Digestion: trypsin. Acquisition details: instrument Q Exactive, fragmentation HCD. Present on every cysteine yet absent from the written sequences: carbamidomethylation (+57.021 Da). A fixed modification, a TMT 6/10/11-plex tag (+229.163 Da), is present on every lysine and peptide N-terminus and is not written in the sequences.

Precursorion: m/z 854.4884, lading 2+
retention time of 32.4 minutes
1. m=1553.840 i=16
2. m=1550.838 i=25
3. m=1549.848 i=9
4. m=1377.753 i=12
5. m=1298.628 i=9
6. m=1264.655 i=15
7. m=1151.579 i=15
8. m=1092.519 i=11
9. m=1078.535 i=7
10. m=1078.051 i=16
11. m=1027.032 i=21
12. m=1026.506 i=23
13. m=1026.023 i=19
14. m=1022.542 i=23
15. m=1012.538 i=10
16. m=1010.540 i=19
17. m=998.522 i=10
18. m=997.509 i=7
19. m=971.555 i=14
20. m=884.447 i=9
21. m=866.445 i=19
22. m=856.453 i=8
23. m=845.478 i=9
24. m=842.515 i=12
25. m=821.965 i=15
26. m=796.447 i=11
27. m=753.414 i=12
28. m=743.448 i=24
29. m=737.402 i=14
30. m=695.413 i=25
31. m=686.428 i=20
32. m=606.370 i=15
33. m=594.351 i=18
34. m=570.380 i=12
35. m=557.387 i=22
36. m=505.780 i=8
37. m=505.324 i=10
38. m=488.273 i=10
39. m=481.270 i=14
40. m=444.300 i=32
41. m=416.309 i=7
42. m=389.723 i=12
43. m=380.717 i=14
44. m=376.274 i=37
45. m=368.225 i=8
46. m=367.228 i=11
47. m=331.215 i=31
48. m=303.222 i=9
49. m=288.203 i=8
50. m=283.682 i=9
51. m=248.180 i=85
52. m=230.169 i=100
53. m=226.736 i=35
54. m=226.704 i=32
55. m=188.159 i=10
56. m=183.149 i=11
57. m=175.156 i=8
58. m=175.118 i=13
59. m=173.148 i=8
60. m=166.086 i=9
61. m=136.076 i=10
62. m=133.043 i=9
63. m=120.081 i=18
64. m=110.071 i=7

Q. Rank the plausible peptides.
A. TLLEGVEMTEK
Confidence: 90%

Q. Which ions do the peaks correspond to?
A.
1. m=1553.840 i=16 [none]
2. m=1550.838 i=25 [none]
3. m=1549.848 i=9 [none]
4. m=1377.753 i=12 [y10]
5. m=1298.628 i=9 [none]
6. m=1264.655 i=15 [y9]
7. m=1151.579 i=15 [y8]
8. m=1092.519 i=11 [none]
9. m=1078.535 i=7 [none]
10. m=1078.051 i=16 [none]
11. m=1027.032 i=21 [none]
12. m=1026.506 i=23 [none]
13. m=1026.023 i=19 [none]
14. m=1022.542 i=23 [y7]
15. m=1012.538 i=10 [none]
16. m=1010.540 i=19 [none]
17. m=998.522 i=10 [none]
18. m=997.509 i=7 [none]
19. m=971.555 i=14 [b7]
20. m=884.447 i=9 [none]
21. m=866.445 i=19 [y5]
22. m=856.453 i=8 [none]
23. m=845.478 i=9 [precursor-H2O^2+]
24. m=842.515 i=12 [b6]
25. m=821.965 i=15 [none]
26. m=796.447 i=11 [none]
27. m=753.414 i=12 [none]
28. m=743.448 i=24 [b5]
29. m=737.402 i=14 [y4]
30. m=695.413 i=25 [none]
31. m=686.428 i=20 [b4]
32. m=606.370 i=15 [y3]
33. m=594.351 i=18 [none]
34. m=570.380 i=12 [none]
35. m=557.387 i=22 [b3]
36. m=505.780 i=8 [none]
37. m=505.324 i=10 [y2]
38. m=488.273 i=10 [none]
39. m=481.270 i=14 [none]
40. m=444.300 i=32 [b2]
41. m=416.309 i=7 [a2]
42. m=389.723 i=12 [none]
43. m=380.717 i=14 [none]
44. m=376.274 i=37 [y1]
45. m=368.225 i=8 [none]
46. m=367.228 i=11 [none]
47. m=331.215 i=31 [b1]
48. m=303.222 i=9 [a1]
49. m=288.203 i=8 [none]
50. m=283.682 i=9 [none]
51. m=248.180 i=85 [none]
52. m=230.169 i=100 [whole tag]
53. m=226.736 i=35 [none]
54. m=226.704 i=32 [none]
55. m=188.159 i=10 [none]
56. m=183.149 i=11 [none]
57. m=175.156 i=8 [none]
58. m=175.118 i=13 [none]
59. m=173.148 i=8 [none]
60. m=166.086 i=9 [none]
61. m=136.076 i=10 [none]
62. m=133.043 i=9 [none]
63. m=120.081 i=18 [none]
64. m=110.071 i=7 [none]